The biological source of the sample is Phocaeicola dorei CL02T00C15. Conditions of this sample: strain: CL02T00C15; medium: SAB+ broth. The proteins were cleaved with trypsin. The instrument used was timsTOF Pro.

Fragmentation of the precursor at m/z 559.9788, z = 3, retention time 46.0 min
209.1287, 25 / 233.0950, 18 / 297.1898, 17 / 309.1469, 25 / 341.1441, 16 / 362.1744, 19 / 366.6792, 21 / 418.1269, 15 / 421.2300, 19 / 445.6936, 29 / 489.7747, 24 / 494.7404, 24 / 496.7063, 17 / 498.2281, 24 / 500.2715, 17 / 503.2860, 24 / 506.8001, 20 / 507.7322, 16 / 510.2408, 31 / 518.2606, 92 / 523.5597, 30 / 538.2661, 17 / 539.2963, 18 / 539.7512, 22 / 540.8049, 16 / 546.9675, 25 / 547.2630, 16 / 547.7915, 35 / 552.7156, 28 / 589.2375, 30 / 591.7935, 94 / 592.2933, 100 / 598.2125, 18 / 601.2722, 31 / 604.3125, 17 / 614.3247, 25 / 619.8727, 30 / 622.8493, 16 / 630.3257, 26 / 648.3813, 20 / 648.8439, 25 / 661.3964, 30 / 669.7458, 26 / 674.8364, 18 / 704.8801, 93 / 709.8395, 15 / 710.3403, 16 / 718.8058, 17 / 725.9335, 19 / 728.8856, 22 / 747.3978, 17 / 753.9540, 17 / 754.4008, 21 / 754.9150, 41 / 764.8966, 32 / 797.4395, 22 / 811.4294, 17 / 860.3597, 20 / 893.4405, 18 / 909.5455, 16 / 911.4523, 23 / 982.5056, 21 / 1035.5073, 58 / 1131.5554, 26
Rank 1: GIVLLFPNEEQYKK
Match confidence: fairly high
Runners-up: none in contention
Chemical formula: C79H124N18O22 | Error: +0.5 ppm | Explained intensity: 27% | Bonds covered: 4 of 13 | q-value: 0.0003 | Order not fixed by the main ion series: G1-I2, P7-K14
Peak annotations:
209.1287, 25 <n/a> / 233.0950, 18 <n/a> / 297.1898, 17 <n/a> / 309.1469, 25 <n/a> / 341.1441, 16 <int PNE> / 362.1744, 19 <n/a> / 366.6792, 21 <n/a> / 418.1269, 15 <n/a> / 421.2300, 19 <n/a> / 445.6936, 29 <n/a> / 489.7747, 24 <n/a> / 494.7404, 24 <n/a> / 496.7063, 17 <n/a> / 498.2281, 24 <n/a> / 500.2715, 17 <n/a> / 503.2860, 24 <n/a> / 506.8001, 20 <n/a> / 507.7322, 16 <n/a> / 510.2408, 31 <n/a> / 518.2606, 92 <y8++> / 523.5597, 30 <n/a> / 538.2661, 17 <n/a> / 539.2963, 18 <n/a> / 539.7512, 22 <n/a> / 540.8049, 16 <n/a> / 546.9675, 25 <n/a> / 547.2630, 16 <n/a> / 547.7915, 35 <n/a> / 552.7156, 28 <n/a> / 589.2375, 30 <n/a> / 591.7935, 94 <y9++> / 592.2933, 100 <y9++ 13C> / 598.2125, 18 <n/a> / 601.2722, 31 <n/a> / 604.3125, 17 <n/a> / 614.3247, 25 <n/a> / 619.8727, 30 <n/a> / 622.8493, 16 <n/a> / 630.3257, 26 <n/a> / 648.3813, 20 <n/a> / 648.8439, 25 <n/a> / 661.3964, 30 <n/a> / 669.7458, 26 <n/a> / 674.8364, 18 <n/a> / 704.8801, 93 <y11++> / 709.8395, 15 <n/a> / 710.3403, 16 <n/a> / 718.8058, 17 <n/a> / 725.9335, 19 <n/a> / 728.8856, 22 <n/a> / 747.3978, 17 <n/a> / 753.9540, 17 <n/a> / 754.4008, 21 <y12++> / 754.9150, 41 <n/a> / 764.8966, 32 <n/a> / 797.4395, 22 <n/a> / 811.4294, 17 <n/a> / 860.3597, 20 <n/a> / 893.4405, 18 <n/a> / 909.5455, 16 <n/a> / 911.4523, 23 <n/a> / 982.5056, 21 <n/a> / 1035.5073, 58 <y8> / 1131.5554, 26 <n/a>